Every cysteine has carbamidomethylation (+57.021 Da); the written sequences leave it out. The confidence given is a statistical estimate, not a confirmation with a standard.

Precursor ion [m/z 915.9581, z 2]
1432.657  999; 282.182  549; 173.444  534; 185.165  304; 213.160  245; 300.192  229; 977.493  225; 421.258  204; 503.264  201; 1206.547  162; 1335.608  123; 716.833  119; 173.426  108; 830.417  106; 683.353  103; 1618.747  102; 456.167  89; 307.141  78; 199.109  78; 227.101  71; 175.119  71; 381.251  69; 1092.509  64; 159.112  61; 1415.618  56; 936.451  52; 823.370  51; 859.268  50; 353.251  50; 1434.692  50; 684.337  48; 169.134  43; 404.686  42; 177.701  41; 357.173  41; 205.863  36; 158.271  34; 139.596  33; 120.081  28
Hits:
1. VISVPENDFFFDFVR [99%]
Formula: C88H123N19O24 | Error: +1.5 ppm | Cleavages seen: 11 of 14
Assigned peaks: 120.081 -> immonium F; 175.119 -> y1; 185.165 -> a2; 199.109 -> internal-PE-CO; 213.160 -> b2; 227.101 -> internal-PE; 282.182 -> b3-H2O; 300.192 -> b3; 381.251 -> b4-H2O; 421.258 -> y3; 683.353 -> y5; 716.833 -> y11^2; 830.417 -> y6; 977.493 -> y7; 1092.509 -> y8; 1206.547 -> y9; 1335.608 -> y10; 1415.618 -> y11-NH3; 1432.657 -> y11; 1618.747 -> y13

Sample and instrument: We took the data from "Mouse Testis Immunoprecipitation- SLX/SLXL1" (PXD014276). The material is from Mus musculus. Conditions of this sample: material: testis lysate; treatment: SLX/SLXL1 antibody immunoprecipitation. enzyme=trypsin. Fragmentation | HCD.